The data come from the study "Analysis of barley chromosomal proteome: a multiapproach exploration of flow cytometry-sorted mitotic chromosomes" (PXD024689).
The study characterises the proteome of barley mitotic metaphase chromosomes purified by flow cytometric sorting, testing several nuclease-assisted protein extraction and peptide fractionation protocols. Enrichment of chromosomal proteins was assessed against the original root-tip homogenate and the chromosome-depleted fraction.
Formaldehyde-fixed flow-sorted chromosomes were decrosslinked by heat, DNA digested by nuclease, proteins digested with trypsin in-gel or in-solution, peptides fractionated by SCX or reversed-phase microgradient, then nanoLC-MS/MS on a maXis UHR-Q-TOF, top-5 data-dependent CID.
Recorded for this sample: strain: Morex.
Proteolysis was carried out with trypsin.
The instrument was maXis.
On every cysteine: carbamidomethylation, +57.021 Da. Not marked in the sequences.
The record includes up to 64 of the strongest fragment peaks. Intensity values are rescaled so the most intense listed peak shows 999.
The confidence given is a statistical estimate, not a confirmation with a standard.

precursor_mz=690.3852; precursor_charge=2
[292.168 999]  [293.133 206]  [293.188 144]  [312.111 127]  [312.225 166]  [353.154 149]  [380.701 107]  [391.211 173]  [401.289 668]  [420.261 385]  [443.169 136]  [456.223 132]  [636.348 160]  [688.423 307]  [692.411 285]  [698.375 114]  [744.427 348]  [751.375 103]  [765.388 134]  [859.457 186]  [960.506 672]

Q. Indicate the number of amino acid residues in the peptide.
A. A total of 11 residues.

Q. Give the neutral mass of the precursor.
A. Computed: 1378.756 Da. Method: (m/z − 1.00728) × 2.

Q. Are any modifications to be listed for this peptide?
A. No modifications to list.

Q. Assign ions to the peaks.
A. 292.168 is b2; 401.289 is y3; 420.261 is b3; 636.348 is b5; 744.427 is y6; 765.388 is b6; 859.457 is y7; 960.506 is y8

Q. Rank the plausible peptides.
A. KYKTDEVDLLR
Assignment confidence: 0.99

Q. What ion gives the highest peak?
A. What appears at m/z 292.168 is b2, namely the first 2 residues (KY), charge 1+.

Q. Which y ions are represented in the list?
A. y3, y6, y7 and y8.

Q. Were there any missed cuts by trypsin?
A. After K1 and K3; 2 in total.